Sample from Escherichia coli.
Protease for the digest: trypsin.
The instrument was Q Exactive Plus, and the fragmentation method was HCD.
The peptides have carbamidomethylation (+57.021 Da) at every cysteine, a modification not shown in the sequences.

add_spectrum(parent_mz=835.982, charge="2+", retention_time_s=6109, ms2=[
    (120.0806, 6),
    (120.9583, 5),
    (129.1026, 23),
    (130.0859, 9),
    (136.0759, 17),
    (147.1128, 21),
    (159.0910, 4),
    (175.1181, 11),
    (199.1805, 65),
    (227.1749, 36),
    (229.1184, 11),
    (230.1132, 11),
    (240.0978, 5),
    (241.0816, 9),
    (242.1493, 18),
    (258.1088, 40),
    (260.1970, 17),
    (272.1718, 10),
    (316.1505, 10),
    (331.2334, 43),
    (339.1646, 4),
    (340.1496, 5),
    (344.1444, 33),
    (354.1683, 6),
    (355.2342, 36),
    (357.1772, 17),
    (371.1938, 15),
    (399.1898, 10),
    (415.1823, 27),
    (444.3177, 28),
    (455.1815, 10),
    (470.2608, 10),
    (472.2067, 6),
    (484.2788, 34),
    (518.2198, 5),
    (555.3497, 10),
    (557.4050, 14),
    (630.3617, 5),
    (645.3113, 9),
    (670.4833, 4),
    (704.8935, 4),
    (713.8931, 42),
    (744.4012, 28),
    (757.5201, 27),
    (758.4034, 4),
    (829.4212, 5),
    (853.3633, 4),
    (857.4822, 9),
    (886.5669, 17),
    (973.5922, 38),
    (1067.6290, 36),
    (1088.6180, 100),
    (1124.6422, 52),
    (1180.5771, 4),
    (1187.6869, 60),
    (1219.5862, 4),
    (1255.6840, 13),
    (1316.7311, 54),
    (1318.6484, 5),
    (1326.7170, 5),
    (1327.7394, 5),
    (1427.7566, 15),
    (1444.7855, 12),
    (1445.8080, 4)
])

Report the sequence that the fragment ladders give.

The uncharged mass of the precursor at m/z 835.982 (2+) is 1669.949 Da.

y series, reading in from the C-terminus, initial value water plus a proton (19.018):
y1 147.1128: +128.0950 = K
y2 260.1970: +113.0842 = L/I
y3 331.2334: +71.0364 = A
y4 444.3177: +113.0843 = L/I
y5 557.4050: +113.0873 = L/I
y6 670.4833: +113.0783 = L/I
y7 757.5201: +87.0368 = S
y8 886.5669: +129.0468 = E
y9 973.5922: +87.0253 = S
y10 1088.6180: +115.0258 = D
y11 1187.6869: +99.0689 = V
y12 1316.7311: +129.0442 = E
y13 1444.7855: +128.0544 = Q
Gap between the last y ion and the whole peptide (MH+): 226.17 = a mass that would fit L/I + L/I

Start at 1.007 (a proton) and follow the b series from the N-terminus:
b2 227.1749: +226.1676 = a mass that would fit L/I + L/I
b3 355.2342: +128.0593 = Q
b4 484.2788: +129.0446 = E

That gives (226.1676 Da)QEVDSESLLLALK; these steps do not settle the rest. L = Leu or Ile.

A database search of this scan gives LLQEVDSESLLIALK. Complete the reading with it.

LL accounts for the 226.1676 gap (calc. 226.168).
The peptide's calculated mass is 1669.950 Da.

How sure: 0.99
Fragment assignments: 129.1026 y1-H2O, 130.0859 y1-NH3, 147.1128 y1, 199.1805 a2, 227.1749 b2, 229.1184 internal EV, 230.1132 internal QE-CO, 240.0978 internal QE-H2O, 242.1493 internal LQ, 258.1088 internal QE, 260.1970 y2, 331.2334 y3, 339.1646 internal QEV-H2O, 344.1444 internal EVD, 355.2342 b3, 357.1772 internal QEV, 371.1938 internal LQE, 444.3177 y4, 470.2608 internal LQEV, 472.2067 internal QEVD, 484.2788 b4, 557.4050 y5, 670.4833 y6, 713.8931 y13-H2O(2+), 757.5201 y7, 886.5669 y8, 973.5922 y9, 1088.6180 y10, 1187.6869 y11, 1316.7311 y12, 1427.7566 y13-NH3, 1444.7855 y13